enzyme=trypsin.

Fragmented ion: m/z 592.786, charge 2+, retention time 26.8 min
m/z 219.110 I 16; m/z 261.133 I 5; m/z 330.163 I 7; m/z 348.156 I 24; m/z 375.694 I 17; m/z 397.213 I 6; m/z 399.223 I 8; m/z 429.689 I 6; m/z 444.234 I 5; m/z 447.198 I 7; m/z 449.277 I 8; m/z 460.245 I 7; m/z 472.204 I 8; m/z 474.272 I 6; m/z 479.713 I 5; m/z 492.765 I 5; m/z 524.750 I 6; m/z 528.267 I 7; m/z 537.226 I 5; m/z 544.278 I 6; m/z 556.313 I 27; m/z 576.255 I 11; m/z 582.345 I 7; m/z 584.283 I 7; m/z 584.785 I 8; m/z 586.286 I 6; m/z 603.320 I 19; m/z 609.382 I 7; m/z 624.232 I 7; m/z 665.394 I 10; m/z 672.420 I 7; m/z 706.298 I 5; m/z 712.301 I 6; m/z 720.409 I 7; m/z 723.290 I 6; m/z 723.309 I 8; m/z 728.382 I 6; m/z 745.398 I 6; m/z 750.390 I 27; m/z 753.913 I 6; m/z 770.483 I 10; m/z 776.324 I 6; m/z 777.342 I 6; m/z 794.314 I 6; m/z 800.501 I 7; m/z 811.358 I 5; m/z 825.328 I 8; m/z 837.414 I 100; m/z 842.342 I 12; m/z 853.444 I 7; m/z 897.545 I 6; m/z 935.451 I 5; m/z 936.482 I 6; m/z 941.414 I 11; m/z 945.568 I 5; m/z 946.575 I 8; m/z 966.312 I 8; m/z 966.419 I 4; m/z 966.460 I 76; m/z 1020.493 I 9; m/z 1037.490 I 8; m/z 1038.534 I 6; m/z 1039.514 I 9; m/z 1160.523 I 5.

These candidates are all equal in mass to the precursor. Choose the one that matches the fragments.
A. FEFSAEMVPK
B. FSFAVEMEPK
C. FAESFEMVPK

Answer: C
Matched b and y ions stand at 5 for A, 2 for B and 11 for C.

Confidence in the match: 0.99
Marked peaks: 219.110 = b2 | 348.156 = b3 | 375.694 = y6^2+ | 474.272 = y4 | 584.283 = parent-17^2+ | 584.785 = parent-17^2+ 13C | 586.286 = y5-17 | 603.320 = y5 | 750.390 = y6 | 837.414 = y7 | 842.342 = b7 | 941.414 = b8 | 966.460 = y8 | 1037.490 = y9